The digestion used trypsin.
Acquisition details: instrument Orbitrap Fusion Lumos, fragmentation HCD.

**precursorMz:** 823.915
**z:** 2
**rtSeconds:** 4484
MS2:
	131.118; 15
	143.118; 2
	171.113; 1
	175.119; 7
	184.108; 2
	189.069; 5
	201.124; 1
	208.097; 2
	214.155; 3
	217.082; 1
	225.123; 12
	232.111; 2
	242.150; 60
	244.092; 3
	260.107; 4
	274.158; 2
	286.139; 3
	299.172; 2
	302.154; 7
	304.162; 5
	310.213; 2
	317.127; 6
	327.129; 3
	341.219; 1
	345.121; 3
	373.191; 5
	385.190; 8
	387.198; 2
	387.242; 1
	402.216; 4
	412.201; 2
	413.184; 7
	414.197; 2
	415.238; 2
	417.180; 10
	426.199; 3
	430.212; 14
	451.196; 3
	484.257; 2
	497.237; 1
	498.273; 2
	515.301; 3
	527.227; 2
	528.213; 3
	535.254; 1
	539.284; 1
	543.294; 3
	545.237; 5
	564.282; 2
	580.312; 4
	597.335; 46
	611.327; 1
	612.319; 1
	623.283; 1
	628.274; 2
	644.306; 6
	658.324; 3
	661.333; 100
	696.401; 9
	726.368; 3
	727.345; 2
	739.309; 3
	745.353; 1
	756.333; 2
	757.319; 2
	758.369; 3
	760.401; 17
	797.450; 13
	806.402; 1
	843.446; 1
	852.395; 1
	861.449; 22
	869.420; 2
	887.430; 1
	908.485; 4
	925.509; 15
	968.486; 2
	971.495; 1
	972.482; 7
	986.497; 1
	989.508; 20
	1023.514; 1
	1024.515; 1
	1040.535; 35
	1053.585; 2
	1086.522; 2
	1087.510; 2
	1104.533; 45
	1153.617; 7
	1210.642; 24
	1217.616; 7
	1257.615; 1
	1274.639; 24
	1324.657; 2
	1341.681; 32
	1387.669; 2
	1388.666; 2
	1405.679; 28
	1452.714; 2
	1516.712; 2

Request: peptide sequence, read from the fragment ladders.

The precursor m/z of 823.915 at charge 2+ translates to a neutral mass of 1645.815 Da.

The y-ion series, read from the C-terminus, with a start of 19.018 (water plus a proton):
y1 175.119: +156.101 = R
y2 304.162: +129.043 = E
y3 451.196: +147.034 = M(+15.99)
y4 564.282: +113.086 = L/I
y5 661.333: +97.051 = P
y6 760.401: +99.068 = V
y7 861.449: +101.048 = T
y8 989.508: +128.059 = Q
y9 1104.533: +115.025 = D
y10 1217.616: +113.083 = L/I
y11 1274.639: +57.023 = G
y12 1405.679: +131.040 = M
Beyond the last y ion, up to the whole peptide (MH+): 241.14 = possibly L/I + Q

b series from the N-terminal end, starting value H+ (1.007):
b2 242.150: +241.143 = possibly L/I + Q
b3 373.191: +131.041 = M
b4 430.212: +57.021 = G
b5 543.294: +113.082 = L/I
b6 658.324: +115.030 = D
b8 887.430: +229.106 = possibly Q + T
b9 986.497: +99.067 = V

Combined: {241.143}MGLDQTVPLM(+15.99)ER. These steps give only the mass of each gap. Any L could be I.

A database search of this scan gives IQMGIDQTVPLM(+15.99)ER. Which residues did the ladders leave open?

- IQ: calculated 241.143, observed 241.143
The peptide's calculated mass is 1645.817 Da.

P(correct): 0.99
What each peak is:
int GI-28	143.118
int GI	171.113
y1	175.119
int MG	189.069
int TV	201.124
a2	214.155
b2-17	225.123
int QM-28	232.111
b2	242.150
int DQ	244.092
int QM	260.107
int GID	286.139
int MGI	302.154
y2	304.162
int VPL	310.213
int QMG	317.127
b3	373.191
y3-64	387.198
a4	402.216
b4-18	412.201
b4-17	413.184
int GIDQ	414.197
int MGID	417.180
b4	430.212
y3	451.196
a5	515.301
b5	543.294
y4	564.282
y5-64	597.335
y5-17	644.306
b6	658.324
y5	661.333
y6-64	696.401
y13-18^2	758.369
y6	760.401
y7-64	797.450
y7-18	843.446
y7	861.449
b8-18	869.420
b8	887.430
y8-64	925.509
b9-18	968.486
y8-18	971.495
y8-17	972.482
b9	986.497
y8	989.508
y9-64	1040.535
y9-18	1086.522
y9-17	1087.510
y9	1104.533
y10-64	1153.617
y11-64	1210.642
y10	1217.616
y11-17	1257.615
y11	1274.639
y12-64	1341.681
y12-18	1387.669
y12-17	1388.666
y12	1405.679
y13-17	1516.712